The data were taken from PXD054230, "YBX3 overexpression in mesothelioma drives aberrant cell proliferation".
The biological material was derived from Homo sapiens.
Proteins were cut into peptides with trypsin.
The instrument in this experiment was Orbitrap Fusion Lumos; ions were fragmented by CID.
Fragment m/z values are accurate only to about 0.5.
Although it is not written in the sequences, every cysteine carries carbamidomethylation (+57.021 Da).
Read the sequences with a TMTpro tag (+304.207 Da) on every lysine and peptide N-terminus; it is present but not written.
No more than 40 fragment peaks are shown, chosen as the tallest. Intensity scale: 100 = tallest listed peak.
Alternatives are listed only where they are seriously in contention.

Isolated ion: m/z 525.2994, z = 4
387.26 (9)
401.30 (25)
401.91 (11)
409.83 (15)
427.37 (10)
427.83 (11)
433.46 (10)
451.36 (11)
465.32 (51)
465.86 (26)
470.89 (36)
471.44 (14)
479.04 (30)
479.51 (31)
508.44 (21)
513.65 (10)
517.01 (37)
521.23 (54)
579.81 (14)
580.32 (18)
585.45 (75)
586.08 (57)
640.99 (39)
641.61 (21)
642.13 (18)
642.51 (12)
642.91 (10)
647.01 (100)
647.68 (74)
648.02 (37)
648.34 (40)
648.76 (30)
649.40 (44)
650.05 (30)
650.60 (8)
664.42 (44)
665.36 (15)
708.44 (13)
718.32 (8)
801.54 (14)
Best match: SSGQHQNDKGK
P(correct): 99%
Alternative assignments: none found
Molecular formula: C70[13C]21H151N21[15N]6O28; Calculated monoisotopic mass: 2097.1749 Da; Precursor mass error: -3.0 ppm; Intensity explained: 34%; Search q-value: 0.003; Residues the ladder does not order: S1-Q4, N7-D8
Identified fragments:
ion	m/z
y5^2+	585.45
parent-H2O^4+	521.23
b6^2+	465.32
b4	664.42
y6^2+	649.40
b5^2+	401.30
y2	508.44
b4 13C	665.36
b5	801.54
b8^2+	579.81
y1	451.36
y1-H2O or y6^3+	433.46
y7^2+	718.32